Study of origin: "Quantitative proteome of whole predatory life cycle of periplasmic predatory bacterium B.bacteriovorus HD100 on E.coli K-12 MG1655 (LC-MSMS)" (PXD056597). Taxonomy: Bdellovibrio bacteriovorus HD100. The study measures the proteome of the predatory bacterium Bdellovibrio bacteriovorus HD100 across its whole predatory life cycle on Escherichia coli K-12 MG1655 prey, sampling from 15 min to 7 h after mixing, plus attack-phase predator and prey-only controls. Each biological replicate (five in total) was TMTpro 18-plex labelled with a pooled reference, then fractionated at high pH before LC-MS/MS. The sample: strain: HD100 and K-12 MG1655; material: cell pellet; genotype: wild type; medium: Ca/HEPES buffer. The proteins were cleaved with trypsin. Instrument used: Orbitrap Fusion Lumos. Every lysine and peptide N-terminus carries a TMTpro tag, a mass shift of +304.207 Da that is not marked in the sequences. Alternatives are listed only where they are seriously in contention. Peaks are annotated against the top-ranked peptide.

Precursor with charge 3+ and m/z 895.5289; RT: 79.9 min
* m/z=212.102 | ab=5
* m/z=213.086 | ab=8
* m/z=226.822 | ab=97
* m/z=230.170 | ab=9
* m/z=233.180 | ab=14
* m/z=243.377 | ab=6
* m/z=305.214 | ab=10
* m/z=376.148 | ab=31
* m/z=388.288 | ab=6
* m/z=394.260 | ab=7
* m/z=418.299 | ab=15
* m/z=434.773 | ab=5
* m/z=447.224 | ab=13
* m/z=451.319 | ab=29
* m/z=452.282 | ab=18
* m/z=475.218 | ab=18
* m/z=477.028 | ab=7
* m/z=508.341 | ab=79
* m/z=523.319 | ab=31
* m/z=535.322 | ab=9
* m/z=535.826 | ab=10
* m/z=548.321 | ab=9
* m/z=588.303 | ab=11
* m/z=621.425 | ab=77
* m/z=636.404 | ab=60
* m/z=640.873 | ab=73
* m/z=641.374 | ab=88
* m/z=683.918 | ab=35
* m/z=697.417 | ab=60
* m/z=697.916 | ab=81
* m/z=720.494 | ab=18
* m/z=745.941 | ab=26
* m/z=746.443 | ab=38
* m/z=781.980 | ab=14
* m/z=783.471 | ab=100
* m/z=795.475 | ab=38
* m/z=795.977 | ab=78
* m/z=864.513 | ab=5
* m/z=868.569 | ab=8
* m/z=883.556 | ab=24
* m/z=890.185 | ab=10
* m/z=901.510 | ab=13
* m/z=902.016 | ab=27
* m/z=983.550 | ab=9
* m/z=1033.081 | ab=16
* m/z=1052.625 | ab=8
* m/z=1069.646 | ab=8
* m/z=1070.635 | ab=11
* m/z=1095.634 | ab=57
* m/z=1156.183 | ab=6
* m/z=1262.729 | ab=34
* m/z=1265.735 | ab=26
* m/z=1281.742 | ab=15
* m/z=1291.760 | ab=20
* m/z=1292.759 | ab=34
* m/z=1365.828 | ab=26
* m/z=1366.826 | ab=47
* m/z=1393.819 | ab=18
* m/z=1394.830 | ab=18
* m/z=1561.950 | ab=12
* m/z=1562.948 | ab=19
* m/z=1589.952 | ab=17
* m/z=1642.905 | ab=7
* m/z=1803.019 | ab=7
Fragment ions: 451.319 y1, 508.341 y2, 621.425 y3, 720.494 y4, 883.556 y5, 1095.634 y7, 548.321 y7++, 1291.760 y9, 418.299 b1, 394.260 b5++, 1069.646 b8, 535.322 b8++, 640.873 b10++, 1393.819 b11, 697.417 b11++, 745.941 b12++, 1589.952 b13, 795.475 b13++, 901.510 b15++, 1052.625 b8-NH3, 1262.729 b10-H2O, 1365.828 a11, 1561.950 a13, 376.148 int. PDY, 475.218 int. VPDY, 588.303 int. PDYVL, 305.214 tag ion, 535.826 b8++ 13C, 641.374 b10++ 13C, 697.916 b11++ 13C, 746.443 b12++ 13C, 902.016 b15++ 13C, 1394.830 b11 13C, 1562.948 a13 13C
Assignment: LGVGRPANPNIPVPDYVLGK
Match confidence: 99%
Modified residues: only the fixed ones | Molecular formula: C111[13C]14H204N28[15N]4O32 | Calculated monoisotopic mass: 2683.5671 Da | Error: -0.8 ppm | Matched intensity: 59% | Protein: Peptidyl-tRNA hydrolase (pth, Q6MJR3) | Species: Bdellovibrio bacteriovorus | Neutral mass: 2683.565 Da | Residues the ladder does not order: G2-R5, P6-N8, P9-N10, P14-D15